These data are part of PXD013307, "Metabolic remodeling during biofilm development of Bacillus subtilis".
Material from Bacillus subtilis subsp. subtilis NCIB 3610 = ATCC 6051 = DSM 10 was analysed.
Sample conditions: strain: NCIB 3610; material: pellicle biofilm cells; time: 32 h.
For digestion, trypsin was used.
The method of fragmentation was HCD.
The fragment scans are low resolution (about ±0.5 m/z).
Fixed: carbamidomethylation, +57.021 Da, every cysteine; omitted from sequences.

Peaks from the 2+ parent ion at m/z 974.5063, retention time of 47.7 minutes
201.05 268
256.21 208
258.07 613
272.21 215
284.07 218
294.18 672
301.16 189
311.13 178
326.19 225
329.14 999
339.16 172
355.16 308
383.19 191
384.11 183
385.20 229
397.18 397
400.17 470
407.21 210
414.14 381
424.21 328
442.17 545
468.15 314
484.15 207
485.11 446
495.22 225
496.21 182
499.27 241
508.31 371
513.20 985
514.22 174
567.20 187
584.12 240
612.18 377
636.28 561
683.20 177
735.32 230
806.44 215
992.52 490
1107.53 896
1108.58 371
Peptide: GAEALAVTENGEAVQTIFK
How sure: 99%
Also possible: nothing close
Modifications: none | Molecular formula: C85H138N22O30 | Calculated mass: 1946.9949 Da | Precursor mass error: +1.6 ppm | Cleavages seen: 12 of 18 | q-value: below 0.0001 | Protein match: Monooxygenase (yhjG, A0AAQ3EQ11) | Organism: Bacillus subtilis | Order not fixed by the main ion series: G1-E3, T8-N10, G11-E12, F18-K19
Fragment ions:
201.05 268 ?
256.21 208 ?
258.07 613 b3
272.21 215 ?
284.07 218 ?
294.18 672 y2
301.16 189 a4
311.13 178 b4-H2O
326.19 225 ?
329.14 999 b4
339.16 172 ?
355.16 308 ?
383.19 191 ?
384.11 183 ?
385.20 229 ?
397.18 397 ?
400.17 470 ?
407.21 210 y3
414.14 381 ?
424.21 328 b5-H2O
442.17 545 b5
468.15 314 ?
484.15 207 ?
485.11 446 ?
495.22 225 b6-H2O
496.21 182 ?
499.27 241 ?
508.31 371 y4
513.20 985 b6
514.22 174 b6+i
567.20 187 ?
584.12 240 ?
612.18 377 b7
636.28 561 y5
683.20 177 ?
735.32 230 y6
806.44 215 y7
992.52 490 y9
1107.53 896 ?
1108.58 371 ?